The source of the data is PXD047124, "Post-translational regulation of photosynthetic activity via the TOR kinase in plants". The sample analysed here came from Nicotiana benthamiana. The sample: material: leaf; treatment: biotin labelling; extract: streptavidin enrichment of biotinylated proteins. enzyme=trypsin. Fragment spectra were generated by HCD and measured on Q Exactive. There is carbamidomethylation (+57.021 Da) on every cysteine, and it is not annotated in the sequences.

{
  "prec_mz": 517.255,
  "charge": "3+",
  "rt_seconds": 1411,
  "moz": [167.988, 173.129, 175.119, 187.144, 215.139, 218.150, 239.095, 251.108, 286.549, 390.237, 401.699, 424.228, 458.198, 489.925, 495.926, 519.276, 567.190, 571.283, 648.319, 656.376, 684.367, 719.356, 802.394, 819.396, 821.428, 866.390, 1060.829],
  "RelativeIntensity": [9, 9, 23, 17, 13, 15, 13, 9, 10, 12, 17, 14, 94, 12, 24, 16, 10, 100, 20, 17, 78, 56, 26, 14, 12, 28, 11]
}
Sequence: RGEDLLM(ox)AEETAAK (very high)
Mods: oxidation on M7 | Calculated monoisotopic mass: 1548.7454 Da | Share of listed intensity explained: 72% | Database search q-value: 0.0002 | Protein: Remorin-like (LOC104221604, A0A1U7W1A6) | Precursor neutral mass: 1548.743 Da | Residues whose order the peaks leave open: R1-D4, T11-A12, A13-K14
Identified fragments:
- 218.150: y2
- 390.237: y4
- 519.276: y5
- 648.319: y6
- 719.356: y7
- 866.390: y8
- 458.198: b4
- 571.283: b5
- 684.367: b6
- 802.394: y8-64
- 656.376: a6
- 495.926: parent-64(3+)